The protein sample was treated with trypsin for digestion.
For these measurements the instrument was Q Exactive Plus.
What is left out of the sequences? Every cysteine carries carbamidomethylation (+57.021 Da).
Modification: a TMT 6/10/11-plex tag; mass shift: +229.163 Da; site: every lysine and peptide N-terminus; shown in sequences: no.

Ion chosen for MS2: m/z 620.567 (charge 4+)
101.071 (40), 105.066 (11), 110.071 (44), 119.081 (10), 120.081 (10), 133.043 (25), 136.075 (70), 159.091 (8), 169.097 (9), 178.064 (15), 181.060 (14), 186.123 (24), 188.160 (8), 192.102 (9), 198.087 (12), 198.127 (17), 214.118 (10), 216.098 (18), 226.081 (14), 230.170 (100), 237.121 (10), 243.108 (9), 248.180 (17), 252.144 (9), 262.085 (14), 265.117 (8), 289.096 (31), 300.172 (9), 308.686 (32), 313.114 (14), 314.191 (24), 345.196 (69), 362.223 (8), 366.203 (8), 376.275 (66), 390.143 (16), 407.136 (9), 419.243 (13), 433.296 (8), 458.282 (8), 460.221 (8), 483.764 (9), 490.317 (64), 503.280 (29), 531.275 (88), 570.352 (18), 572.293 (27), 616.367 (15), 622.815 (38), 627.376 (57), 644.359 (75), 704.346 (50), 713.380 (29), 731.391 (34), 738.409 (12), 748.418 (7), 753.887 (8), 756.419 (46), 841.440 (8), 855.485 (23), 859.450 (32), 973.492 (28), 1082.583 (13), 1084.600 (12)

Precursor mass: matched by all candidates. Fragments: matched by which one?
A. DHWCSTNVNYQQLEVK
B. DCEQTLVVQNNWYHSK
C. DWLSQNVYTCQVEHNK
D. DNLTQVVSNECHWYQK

It is C, DWLSQNVYTCQVEHNK.

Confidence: 0.99
Annotated peaks:
m/z 230.17: whole tag
m/z 531.28: b2
m/z 644.36: b3
m/z 136.08: Y immonium
m/z 345.20: b1
m/z 376.28: y1
m/z 490.32: y2
m/z 627.38: y3
m/z 704.35: y9(2+)
m/z 756.42: y4
m/z 110.07: H immonium
m/z 101.07: Q immonium
m/z 622.82: y8(2+)
m/z 731.39: b4
m/z 859.45: b5
m/z 289.10: internal-CQ
m/z 713.38: b4-18
m/z 503.28: a2
m/z 973.49: b6
m/z 572.29: y7(2+)
m/z 133.04: C(cam) immonium
m/z 186.12: internal-NV-28
m/z 314.19: y3(2+)
m/z 855.49: y5
m/z 216.10: internal-SQ
m/z 390.14: internal-TCQ
m/z 616.37: a3
m/z 262.09: internal-TC
m/z 419.24: y5-18(2+)
m/z 738.41: y4-18
m/z 198.09: internal-SQ-18
m/z 237.12: internal-YT-28
m/z 214.12: internal-NV
m/z 243.11: internal-QN
m/z 300.17: internal-WL
m/z 483.76: y6-17(2+)
m/z 753.89: y10(2+)
m/z 265.12: internal-YT
m/z 841.44: b5-18
m/z 159.09: W immonium